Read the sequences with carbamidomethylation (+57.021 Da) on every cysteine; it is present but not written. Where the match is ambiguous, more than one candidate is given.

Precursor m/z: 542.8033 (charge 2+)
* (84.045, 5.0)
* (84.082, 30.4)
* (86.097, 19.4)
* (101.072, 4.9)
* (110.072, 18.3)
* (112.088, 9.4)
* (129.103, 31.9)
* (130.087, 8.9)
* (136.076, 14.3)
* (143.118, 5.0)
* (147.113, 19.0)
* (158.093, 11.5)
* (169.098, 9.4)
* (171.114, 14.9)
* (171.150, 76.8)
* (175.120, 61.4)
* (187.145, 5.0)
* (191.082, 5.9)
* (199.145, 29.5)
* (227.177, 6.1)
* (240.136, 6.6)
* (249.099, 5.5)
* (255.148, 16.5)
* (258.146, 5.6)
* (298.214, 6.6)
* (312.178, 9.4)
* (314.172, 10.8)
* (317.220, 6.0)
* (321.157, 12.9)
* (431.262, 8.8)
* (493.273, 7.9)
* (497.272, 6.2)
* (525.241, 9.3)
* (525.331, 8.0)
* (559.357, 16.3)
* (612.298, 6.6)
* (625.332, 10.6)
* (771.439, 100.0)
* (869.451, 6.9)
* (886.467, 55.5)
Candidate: VVDPDKGVQK (prob. 0.99)
Modifications: none
Elemental formula: C47H81N13O16
Theoretical neutral mass: 1083.5924 Da
Explained intensity: 61%
Cleavages seen: 6 of 9
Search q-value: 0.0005
Protein: Bifunctional IPC transferase and DIPP synthase (spsI2, A0ABY3YVY7)
Specificity: one end was not made by the enzyme
Order not shown by the fragments: P4-D5, G7-Q9
Ion assignments: 771.44 y(7); 171.15 a(2); 886.47 y(8); 129.10 y(1)-18; 84.08 imm(K-17); 199.15 b(2); 147.11 y(1); 559.36 y(5); 314.17 b(3); 625.33 int PDKGVQ; 130.09 y(1)-17; 431.26 y(4); 493.27 y(9)(2+); 497.27 int PDKGV; 258.15 y(2)-17; 84.05 imm(Q-17); 101.07 imm(Q)

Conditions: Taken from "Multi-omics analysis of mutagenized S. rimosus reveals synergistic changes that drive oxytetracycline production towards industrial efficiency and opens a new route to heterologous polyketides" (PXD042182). The specimen is from Streptomyces rimosus subsp. rimosus. The sample: material: cells. Cleaved with trypsin. Data were collected on Q Exactive HF. Note that fragments of known charge are reported as if singly charged.